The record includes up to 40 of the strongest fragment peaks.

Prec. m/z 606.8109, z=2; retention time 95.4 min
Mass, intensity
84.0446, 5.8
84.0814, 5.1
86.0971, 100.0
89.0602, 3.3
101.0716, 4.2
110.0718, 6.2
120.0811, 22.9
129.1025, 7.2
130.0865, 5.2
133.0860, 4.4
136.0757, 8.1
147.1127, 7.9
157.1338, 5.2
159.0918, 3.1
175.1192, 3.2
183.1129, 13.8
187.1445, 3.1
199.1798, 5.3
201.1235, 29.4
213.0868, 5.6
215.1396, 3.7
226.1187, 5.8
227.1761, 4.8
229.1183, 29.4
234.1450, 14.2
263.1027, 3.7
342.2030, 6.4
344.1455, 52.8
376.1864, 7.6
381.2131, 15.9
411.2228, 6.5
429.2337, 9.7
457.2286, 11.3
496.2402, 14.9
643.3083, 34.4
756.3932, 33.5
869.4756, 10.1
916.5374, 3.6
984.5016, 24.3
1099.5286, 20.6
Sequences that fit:
1) LDDLLFDFSK - 0.99
Chemical formula: C57H85N11O18
Error: -0.1 ppm
Intensity explained: 85%
Bond coverage: 9 of 9
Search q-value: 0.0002
Source protein: Glucose-6-phosphate isomerase (pgi, A0ABX6ED79)
Protein positions: 42-51
Measured neutral mass: 1211.607 Da
Fragment annotation: L/I immonium at 86.0971; b(3) at 344.1455; y(5) at 643.3083; y(6) at 756.3932; a(2) at 201.1235; b(2) at 229.1183; y(8) at 984.5016; F immonium at 120.0811; y(9) at 1099.5286; y(3) at 381.2131; y(4) at 496.2402; y(2) at 234.1450; b(4) at 457.2286; y(7) at 869.4756; a(4) at 429.2337; y(1) at 147.1127; int LFD at 376.1864; y(1)-H2O at 129.1025; int DLL at 342.2030; int LL-CO at 199.1798; y(1)-NH3 at 130.0865; K-NH3 immonium at 84.0814; int LL at 227.1761; int FD at 263.1027

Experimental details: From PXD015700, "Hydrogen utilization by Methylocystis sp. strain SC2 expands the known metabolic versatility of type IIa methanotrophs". Sampled organism(s): Methylocystis hydrogenophila. Recorded for this sample: strain: SC2; material: cells. Digestion of the proteins employed trypsin. Measured on Q Exactive.